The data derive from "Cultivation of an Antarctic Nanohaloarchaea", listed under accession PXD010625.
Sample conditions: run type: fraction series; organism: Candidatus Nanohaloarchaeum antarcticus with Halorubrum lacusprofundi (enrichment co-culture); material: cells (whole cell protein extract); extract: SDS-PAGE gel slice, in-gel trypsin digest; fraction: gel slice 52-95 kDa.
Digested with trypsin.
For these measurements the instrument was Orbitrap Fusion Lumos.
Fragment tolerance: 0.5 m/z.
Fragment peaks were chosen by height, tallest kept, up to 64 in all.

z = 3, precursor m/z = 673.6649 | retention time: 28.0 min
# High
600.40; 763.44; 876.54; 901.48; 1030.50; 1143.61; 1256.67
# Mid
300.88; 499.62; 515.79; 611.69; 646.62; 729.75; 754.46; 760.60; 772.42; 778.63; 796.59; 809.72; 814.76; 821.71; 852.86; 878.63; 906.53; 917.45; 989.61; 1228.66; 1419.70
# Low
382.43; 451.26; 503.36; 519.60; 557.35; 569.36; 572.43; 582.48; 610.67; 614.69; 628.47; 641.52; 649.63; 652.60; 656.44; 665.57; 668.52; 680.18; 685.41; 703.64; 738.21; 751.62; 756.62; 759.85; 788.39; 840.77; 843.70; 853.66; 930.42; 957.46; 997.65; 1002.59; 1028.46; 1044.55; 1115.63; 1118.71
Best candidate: [Carbamidomethyl]-VREADGSEELLYPQEAR - doubtful; or VREAD[Carbamidomethyl]GSEELLYPQEAR - doubtful; or VRE[Carbamidomethyl]ADGSEELLYPQEAR - doubtful
Too few site-determining ions to place the modification firmly.
Neutral mass: 2017.973 Da
Peaks accounted for, taking the likeliest candidate: y5 (600.40), y6 (763.44), b9 (1030.50), b10 (1143.61), y7 (876.54), b11 (1256.67), b8 (901.48), b9²⁺ (515.79), y5²⁺ (300.88), b12 (1419.70), y8 (989.61), b7 (772.42), b15-H2O²⁺ (878.63), b5 (628.47), y6²⁺ (382.43), b6 (685.41), b10²⁺ (572.43), y4 (503.36), y5-H2O (582.48), y9 (1118.71), b8²⁺ (451.26)